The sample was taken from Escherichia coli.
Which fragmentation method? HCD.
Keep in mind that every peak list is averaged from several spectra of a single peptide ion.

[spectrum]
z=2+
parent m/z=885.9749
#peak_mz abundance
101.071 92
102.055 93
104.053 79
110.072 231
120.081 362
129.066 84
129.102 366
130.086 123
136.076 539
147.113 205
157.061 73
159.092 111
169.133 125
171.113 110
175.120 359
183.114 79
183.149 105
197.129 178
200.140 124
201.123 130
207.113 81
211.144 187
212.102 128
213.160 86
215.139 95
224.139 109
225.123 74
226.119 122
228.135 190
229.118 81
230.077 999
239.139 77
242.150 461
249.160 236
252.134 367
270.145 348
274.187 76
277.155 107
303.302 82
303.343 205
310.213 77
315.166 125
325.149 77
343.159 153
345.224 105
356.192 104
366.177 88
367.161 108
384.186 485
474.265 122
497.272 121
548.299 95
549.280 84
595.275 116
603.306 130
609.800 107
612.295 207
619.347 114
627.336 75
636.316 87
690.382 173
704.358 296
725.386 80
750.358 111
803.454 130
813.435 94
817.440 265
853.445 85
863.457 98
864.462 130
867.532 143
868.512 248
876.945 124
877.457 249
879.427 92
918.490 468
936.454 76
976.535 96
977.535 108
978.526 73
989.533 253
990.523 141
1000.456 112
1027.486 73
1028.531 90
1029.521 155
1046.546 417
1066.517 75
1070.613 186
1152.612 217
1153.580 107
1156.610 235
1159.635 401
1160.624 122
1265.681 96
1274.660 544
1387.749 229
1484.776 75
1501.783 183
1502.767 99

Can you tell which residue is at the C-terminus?
Lysine, written K.

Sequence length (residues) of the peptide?
It has 16 residues.

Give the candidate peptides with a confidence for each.
1) YLGTALYWIAASSNIK, 0.99

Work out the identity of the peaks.
136.076 imm(Y); 129.102 y1-H2O+; 989.533 y9+; 877.457 precursor-NH3++; 249.160 a2+; 1152.612 b10+; 147.113 y1+; 690.382 y7+; 990.523 y9+ isotope; 803.454 y8+; 876.945 precursor-H2O++; 130.086 y1-NH3+; 619.347 b6+; 159.092 imm(W); 277.155 b2+; 1265.681 y11+; 548.299 y5+

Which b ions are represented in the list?
b2, b6 and b10.

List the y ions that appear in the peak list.
y1, y5, y7, y8, y9 and y11.

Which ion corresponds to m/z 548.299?
The m/z 548.299 peak is y5+, meaning the last 5 residues (SSNIK), charge 1+.